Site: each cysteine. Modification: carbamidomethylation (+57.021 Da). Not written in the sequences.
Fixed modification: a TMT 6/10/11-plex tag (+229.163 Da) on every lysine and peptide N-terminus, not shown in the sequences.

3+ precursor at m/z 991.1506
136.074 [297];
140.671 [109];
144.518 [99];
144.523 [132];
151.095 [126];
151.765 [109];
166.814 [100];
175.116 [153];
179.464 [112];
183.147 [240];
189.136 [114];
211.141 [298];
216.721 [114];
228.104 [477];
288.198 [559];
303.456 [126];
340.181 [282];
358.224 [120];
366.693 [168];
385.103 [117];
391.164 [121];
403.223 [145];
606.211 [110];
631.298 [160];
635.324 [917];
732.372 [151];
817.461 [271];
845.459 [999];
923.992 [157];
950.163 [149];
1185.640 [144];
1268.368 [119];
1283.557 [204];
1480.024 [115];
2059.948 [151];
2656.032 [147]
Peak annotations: {"y1 +R": 175.116, "y2 +I": 288.198, "y3 +D": 403.223, "b1 +Q": 358.224, "b3 +YN": 635.324, "b4 +P": 732.372, "b5 +L": 845.459, "a5": 817.461, "internal-PL-CO": 183.147, "internal-PL": 211.141, "internal-PIE": 340.181, "internal-PIEYQ": 631.298, "immonium Y": 136.074}
Rank 1: QYNPLPIEYQLTPYEMLMDDIR
Confidence in the match: 0.90
Chemical formula: C132[13C]4H208N29[15N]O40S2 | Theoretical neutral mass: 2970.4710 Da | Error: -13.8 ppm | Bonds covered: 7 of 21 | Protein: Protein spire homolog 1 (Spire1, Q52KF3) | Location: 135-156 | Neutral mass: 2970.430 Da

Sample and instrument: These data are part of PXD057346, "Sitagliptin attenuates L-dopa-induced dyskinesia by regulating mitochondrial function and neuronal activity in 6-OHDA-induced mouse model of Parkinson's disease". Organism: Mus musculus. The sample: run type: fraction series; material: striatum; mixed conditions: vehicle + L-dopa and sitagliptin + L-dopa; fraction: fraction 01. The sample was digested using trypsin. Measured on Orbitrap Exploris 240 (HCD).